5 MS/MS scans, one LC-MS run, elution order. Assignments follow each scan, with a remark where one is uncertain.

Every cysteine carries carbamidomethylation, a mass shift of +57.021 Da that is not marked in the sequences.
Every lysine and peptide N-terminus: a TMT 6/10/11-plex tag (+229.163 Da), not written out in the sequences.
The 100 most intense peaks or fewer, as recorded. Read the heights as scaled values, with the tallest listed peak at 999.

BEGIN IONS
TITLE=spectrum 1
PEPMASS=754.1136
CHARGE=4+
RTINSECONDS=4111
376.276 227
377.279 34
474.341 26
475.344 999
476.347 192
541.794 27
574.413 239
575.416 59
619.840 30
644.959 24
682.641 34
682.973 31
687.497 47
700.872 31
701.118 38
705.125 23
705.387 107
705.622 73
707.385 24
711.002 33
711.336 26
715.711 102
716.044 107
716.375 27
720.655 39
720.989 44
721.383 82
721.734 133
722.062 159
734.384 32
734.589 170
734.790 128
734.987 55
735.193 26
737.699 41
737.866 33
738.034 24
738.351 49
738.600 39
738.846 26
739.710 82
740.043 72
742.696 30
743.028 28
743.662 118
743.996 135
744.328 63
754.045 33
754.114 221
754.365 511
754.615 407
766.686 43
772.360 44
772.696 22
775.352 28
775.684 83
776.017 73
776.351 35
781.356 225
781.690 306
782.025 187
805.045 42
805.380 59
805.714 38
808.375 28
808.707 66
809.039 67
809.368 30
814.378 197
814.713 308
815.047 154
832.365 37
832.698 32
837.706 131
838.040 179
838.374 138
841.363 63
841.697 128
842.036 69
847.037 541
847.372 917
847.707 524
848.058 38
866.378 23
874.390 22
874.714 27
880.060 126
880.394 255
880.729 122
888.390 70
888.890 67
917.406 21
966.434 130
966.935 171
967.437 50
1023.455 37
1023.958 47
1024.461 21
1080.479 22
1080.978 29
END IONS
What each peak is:
m/z 376.276: y_1
m/z 377.279: y_1 isotope
m/z 475.344: y_2
m/z 476.347: y_2 isotope
m/z 541.794: y_7++
m/z 574.413: y_3
m/z 575.416: y_3 isotope
m/z 619.840: y_9++
m/z 682.641: b_16+++
m/z 682.973: b_16+++ isotope
m/z 687.497: y_4
m/z 720.655: b_17+++
m/z 720.989: b_17+++ isotope
m/z 754.114: precursor++++
m/z 754.365: precursor++++ isotope
m/z 754.615: precursor++++ 2nd isotope
m/z 847.037: b_20+++
m/z 847.372: b_20+++ isotope
m/z 847.707: b_20+++ 2nd isotope
m/z 880.060: b_21+++
m/z 880.394: b_21+++ isotope
m/z 880.729: b_21+++ 2nd isotope
m/z 888.390: b_13++
m/z 888.890: b_13++ isotope
m/z 966.434: b_15++
m/z 966.935: b_15++ isotope
m/z 967.437: b_15++ 2nd isotope
m/z 1023.455: b_16++
m/z 1023.958: b_16++ isotope
m/z 1024.461: b_16++ 2nd isotope
m/z 1080.479: b_17++
m/z 1080.978: b_17++ isotope
Proposed peptides:
1) DGHQYNNNVHS(+79.97)TVGVNNS(+79.97)LVVK 0.75
2) DGHQYNNNVHST(+79.97)VGVNNS(+79.97)LVVK 0.20
The fragments leave the site open.

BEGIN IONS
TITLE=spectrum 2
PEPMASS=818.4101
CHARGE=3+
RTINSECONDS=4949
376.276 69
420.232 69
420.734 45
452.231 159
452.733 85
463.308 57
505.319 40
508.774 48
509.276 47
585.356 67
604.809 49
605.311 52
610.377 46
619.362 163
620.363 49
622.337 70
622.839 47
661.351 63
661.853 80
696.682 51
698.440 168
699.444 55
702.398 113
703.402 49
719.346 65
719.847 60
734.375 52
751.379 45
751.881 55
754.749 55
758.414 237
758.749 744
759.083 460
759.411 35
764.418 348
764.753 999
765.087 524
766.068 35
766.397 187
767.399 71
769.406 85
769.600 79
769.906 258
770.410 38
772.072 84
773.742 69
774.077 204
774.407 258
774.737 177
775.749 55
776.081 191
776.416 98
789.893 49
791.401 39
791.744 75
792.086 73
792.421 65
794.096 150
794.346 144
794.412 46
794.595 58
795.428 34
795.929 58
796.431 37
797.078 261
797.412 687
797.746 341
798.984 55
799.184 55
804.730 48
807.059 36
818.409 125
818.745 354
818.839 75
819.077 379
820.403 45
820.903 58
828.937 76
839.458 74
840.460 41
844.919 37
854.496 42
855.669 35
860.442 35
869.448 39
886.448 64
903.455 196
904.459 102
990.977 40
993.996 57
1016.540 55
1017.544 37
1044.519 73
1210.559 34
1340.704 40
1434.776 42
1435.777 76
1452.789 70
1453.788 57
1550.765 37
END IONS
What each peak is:
m/z 376.276: y_1
m/z 420.232: y_5-CH4SO++
m/z 420.734: y_5-CH4SO++ isotope
m/z 452.231: y_5++
m/z 452.733: y_5++ isotope
m/z 505.319: y_2
m/z 508.774: y_6++
m/z 509.276: y_6++ isotope
m/z 585.356: b_3
m/z 619.362: y_3
m/z 620.363: y_3 isotope
m/z 622.337: y_8++
m/z 622.839: y_8++ isotope
m/z 698.440: b_4
m/z 699.444: b_4 isotope
m/z 702.398: y_4-CH4SO
m/z 703.402: y_4-CH4SO isotope
m/z 751.379: y_10++
m/z 751.881: y_10++ isotope
m/z 766.397: y_4
m/z 767.399: y_4 isotope
m/z 795.428: b_12-H3PO4++
m/z 795.929: b_12-H3PO4++ isotope
m/z 796.431: b_12-H3PO4++ 2nd isotope
m/z 797.078: precursor-CH4SO+++
m/z 797.412: precursor-CH4SO+++ isotope
m/z 797.746: precursor-CH4SO+++ 2nd isotope
m/z 818.409: precursor+++
m/z 818.745: precursor+++ isotope
m/z 819.077: precursor+++ 2nd isotope
m/z 839.458: y_5-CH4SO
m/z 840.460: y_5-CH4SO isotope
m/z 854.496: b_6-H3PO4
m/z 903.455: y_5
m/z 904.459: y_5 isotope
m/z 1016.540: y_6
m/z 1017.544: y_6 isotope
m/z 1210.559: b_8
m/z 1452.789: b_11-H3PO4
m/z 1453.788: b_11-H3PO4 isotope
m/z 1550.765: b_11
Proposed peptides:
1) NLQLSS(+79.97)EENIIHM(+15.99)NEK 0.55
2) NLQLS(+79.97)SEENIIHM(+15.99)NEK 0.40
The fragments leave the site open.

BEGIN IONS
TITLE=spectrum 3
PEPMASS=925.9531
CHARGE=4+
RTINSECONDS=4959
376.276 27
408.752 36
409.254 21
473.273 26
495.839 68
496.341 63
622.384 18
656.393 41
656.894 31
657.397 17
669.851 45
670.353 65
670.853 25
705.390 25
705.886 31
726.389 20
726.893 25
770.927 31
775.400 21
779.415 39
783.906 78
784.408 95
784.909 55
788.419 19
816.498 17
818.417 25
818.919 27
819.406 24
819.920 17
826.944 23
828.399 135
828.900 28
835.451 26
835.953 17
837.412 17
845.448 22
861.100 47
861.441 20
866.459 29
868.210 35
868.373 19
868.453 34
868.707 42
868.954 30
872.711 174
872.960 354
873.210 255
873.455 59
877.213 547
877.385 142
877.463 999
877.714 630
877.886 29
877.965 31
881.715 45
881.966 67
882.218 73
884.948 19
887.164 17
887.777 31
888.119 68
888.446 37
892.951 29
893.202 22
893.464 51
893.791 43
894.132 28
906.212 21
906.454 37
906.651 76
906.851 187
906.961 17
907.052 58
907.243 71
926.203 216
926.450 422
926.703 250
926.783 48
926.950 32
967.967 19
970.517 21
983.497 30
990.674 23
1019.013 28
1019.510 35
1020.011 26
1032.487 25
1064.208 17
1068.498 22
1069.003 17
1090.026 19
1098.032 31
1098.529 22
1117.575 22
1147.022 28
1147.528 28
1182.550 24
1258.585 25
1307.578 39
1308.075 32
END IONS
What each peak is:
m/z 376.276: y_1
m/z 408.752: b_3++
m/z 409.254: b_3++ isotope
m/z 473.273: b_4++
m/z 495.839: y_5++
m/z 496.341: y_5++ isotope
m/z 656.393: y_8-H3PO4++
m/z 656.894: y_8-H3PO4++ isotope
m/z 657.397: y_8-H3PO4++ 2nd isotope
m/z 669.851: b_7++
m/z 670.353: b_7++ isotope
m/z 670.853: b_7++ 2nd isotope
m/z 726.389: b_8++
m/z 726.893: b_8++ isotope
m/z 770.927: y_10-H3PO4++
m/z 775.400: b_9-NH3++
m/z 783.906: b_9++
m/z 784.408: b_9++ isotope
m/z 784.909: b_9++ 2nd isotope
m/z 816.498: b_3
m/z 818.417: b_10-H3PO4++
m/z 818.919: b_10-H3PO4++ isotope
m/z 835.451: y_11-H3PO4++
m/z 835.953: y_11-H3PO4++ isotope
m/z 990.674: y_5
m/z 1019.013: y_14-H3PO4++
m/z 1019.510: y_14-H3PO4++ isotope
m/z 1020.011: y_14-H3PO4++ 2nd isotope
Proposed peptides:
1) NKDETYEIDS(+79.97)TVENDS(+79.97)HDGSLKK 0.80
2) NKDETYEIDST(+79.97)VENDS(+79.97)HDGSLKK 0.05
The fragments leave the site open.

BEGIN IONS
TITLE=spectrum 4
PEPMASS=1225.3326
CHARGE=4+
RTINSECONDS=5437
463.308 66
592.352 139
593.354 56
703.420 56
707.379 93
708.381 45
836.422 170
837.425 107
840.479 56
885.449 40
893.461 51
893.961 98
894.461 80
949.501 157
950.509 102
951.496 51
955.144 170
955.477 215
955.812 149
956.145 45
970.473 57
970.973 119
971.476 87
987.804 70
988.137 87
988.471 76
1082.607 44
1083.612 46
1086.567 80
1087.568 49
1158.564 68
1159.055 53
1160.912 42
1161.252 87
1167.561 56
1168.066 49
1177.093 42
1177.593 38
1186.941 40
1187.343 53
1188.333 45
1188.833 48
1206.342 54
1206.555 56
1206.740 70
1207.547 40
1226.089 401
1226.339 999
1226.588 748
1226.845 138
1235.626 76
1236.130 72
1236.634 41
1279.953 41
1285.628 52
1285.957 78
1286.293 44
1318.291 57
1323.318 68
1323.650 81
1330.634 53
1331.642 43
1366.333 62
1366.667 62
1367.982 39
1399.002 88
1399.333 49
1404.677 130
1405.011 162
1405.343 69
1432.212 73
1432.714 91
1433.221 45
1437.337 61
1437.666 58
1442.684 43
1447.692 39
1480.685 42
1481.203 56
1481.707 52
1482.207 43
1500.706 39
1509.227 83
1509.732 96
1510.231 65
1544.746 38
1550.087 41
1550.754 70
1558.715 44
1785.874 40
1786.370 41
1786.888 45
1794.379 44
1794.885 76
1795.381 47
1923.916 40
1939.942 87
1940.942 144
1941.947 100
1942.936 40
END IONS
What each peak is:
m/z 463.308: y_2
m/z 592.352: y_3
m/z 593.354: y_3 isotope
m/z 703.420: b_5
m/z 707.379: y_4
m/z 708.381: y_4 isotope
m/z 836.422: y_5
m/z 837.425: y_5 isotope
m/z 840.479: b_6
m/z 893.461: y_13++
m/z 893.961: y_13++ isotope
m/z 894.461: y_13++ 2nd isotope
m/z 949.501: y_6
m/z 950.509: y_6 isotope
m/z 1082.607: b_8
m/z 1083.612: b_8 isotope
m/z 1086.567: y_7
m/z 1087.568: y_7 isotope
m/z 1330.634: y_9
m/z 1331.642: y_9 isotope
Proposed peptides:
1) ITSTAHLENNTNNQGNGKDEYAS(+79.97)DTLLQDEHLEDESK 0.60
2) ITSTAHLENNT(+79.97)NNQGNGKDEYASDTLLQDEHLEDESK 0.25
3) ITSTAHLENNTNNQGNGKDEYASDT(+79.97)LLQDEHLEDESK 0.05
The fragments leave the site open.

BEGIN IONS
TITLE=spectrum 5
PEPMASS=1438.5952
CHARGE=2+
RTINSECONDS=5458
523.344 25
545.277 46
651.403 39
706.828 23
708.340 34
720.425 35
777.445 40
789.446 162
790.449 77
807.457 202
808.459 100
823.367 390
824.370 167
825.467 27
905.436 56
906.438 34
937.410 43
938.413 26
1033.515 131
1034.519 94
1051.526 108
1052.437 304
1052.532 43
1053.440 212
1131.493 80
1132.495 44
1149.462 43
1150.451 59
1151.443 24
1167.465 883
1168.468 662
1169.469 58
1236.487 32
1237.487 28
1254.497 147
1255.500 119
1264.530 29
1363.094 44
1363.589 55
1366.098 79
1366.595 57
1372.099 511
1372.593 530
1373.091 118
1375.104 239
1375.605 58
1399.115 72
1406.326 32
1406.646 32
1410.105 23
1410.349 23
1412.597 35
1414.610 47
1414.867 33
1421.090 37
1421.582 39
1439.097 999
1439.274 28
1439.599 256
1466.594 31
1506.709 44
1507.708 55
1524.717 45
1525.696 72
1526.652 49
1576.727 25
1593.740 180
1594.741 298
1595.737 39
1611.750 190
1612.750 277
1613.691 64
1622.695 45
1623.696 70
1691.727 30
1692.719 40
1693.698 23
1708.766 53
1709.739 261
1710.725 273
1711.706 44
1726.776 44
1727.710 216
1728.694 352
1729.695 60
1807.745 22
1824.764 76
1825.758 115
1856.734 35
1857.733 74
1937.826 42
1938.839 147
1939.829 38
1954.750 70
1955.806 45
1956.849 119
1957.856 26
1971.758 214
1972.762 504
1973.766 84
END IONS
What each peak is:
m/z 523.344: y_2
m/z 545.277: b_3
m/z 651.403: y_3
m/z 708.340: b_4
m/z 720.425: y_4-H3PO4
m/z 807.457: y_5-H3PO4
m/z 808.459: y_5-H3PO4 isotope
m/z 823.367: b_5
m/z 824.370: b_5 isotope
m/z 905.436: y_5
m/z 906.438: y_5 isotope
m/z 937.410: b_6
m/z 938.413: b_6 isotope
m/z 1051.526: y_7-H3PO4
m/z 1052.437: b_7
m/z 1052.532: y_7-H3PO4 isotope
m/z 1053.440: b_7 isotope
m/z 1131.493: y_7-H2O
m/z 1132.495: y_7-H2O isotope
m/z 1149.462: b_8-H2O
m/z 1167.465: b_8
m/z 1168.468: b_8 isotope
m/z 1169.469: b_8 2nd isotope
m/z 1236.487: b_9-H2O
m/z 1237.487: b_9-H2O isotope
m/z 1254.497: b_9
m/z 1255.500: b_9 isotope
m/z 1264.530: y_8
m/z 1524.717: y_11-H3PO4
m/z 1611.750: y_12-H3PO4
m/z 1612.750: y_12-H3PO4 isotope
m/z 1622.695: y_11
m/z 1623.696: y_11 isotope
m/z 1691.727: y_12-H2O
m/z 1692.719: y_12-H2O isotope
m/z 1709.739: y_12
m/z 1726.776: y_13-H3PO4
m/z 1824.764: y_13
m/z 1825.758: y_13 isotope
m/z 1856.734: b_14
m/z 1857.733: b_14 isotope
m/z 1971.758: b_15
Proposed peptides:
1) EGEYDNDDSPNFDEDSS(+79.97)QFK 0.90
2) EGEYDNDDSPNFDEDS(+79.97)SQFK 0.10
The fragments leave the site open.

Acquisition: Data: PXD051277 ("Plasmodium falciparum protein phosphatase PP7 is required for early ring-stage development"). Source organism: Plasmodium falciparum 3D7. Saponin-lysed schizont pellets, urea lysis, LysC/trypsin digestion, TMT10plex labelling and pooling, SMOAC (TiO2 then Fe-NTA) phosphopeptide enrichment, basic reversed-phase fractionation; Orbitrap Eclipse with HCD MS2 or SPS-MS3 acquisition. Experimental condition: strain: 3D7 DiCre PP7-HA:loxP; material: schizonts (saponin-lysed parasite pellet); medium: RPMI 1640 with Albumax II in human erythrocytes; extract: SMOAC phosphopeptide enrichment, basic reversed-phase fractionation; tmt channels: vehicle (DMSO) vs rapamycin-induced PP7 disruption, 5 each; fraction: fraction 4. Protease for the digest: trypsin. Instrument = Orbitrap Eclipse; fragmentation = CID.